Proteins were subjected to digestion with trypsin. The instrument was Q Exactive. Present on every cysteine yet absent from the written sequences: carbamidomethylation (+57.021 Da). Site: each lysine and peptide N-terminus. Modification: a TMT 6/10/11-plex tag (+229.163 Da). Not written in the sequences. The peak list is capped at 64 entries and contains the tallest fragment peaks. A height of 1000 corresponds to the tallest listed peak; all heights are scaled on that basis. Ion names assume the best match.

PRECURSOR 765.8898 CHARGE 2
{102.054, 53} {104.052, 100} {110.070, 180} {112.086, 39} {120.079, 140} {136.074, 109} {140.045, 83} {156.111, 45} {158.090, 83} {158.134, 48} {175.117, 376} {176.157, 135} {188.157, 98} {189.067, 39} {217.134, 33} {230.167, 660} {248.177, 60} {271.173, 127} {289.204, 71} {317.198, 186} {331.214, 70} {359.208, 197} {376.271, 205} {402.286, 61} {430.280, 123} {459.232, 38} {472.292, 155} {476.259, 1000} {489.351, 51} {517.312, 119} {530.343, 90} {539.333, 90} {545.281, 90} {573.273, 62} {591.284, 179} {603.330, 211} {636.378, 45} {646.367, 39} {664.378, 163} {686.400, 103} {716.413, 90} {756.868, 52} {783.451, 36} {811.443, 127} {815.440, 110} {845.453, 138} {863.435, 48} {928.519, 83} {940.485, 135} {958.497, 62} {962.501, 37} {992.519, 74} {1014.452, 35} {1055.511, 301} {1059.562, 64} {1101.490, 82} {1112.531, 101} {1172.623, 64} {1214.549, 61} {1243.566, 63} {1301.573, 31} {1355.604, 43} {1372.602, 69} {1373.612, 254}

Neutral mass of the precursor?
Neutral mass = 2 × (m/z − 1.00728) = 1529.765 Da.

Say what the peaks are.
y1 175.117
y4 476.259
y5 591.284
y8 1014.452
y9 1101.490
b1 317.198
b2 430.280
b3 517.312
b4 664.378
b5 811.443
b6 940.485
b7 1055.511
b8 1112.531
b9 1243.566
y1-NH3 158.090
y2-NH3 271.173
y4-NH3 459.232
b4-H2O 646.367
a1 289.204
a2 402.286
a5 783.451
int(GM) 189.067
imm(E) 102.054
imm(M) 104.052
imm(R-NH3) 112.086
imm(F) 120.079
whole tag 230.167

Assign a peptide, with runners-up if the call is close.
SLSFFEN[+0.9840]GMLR
How sure: confident, 99%
Runners-up: none found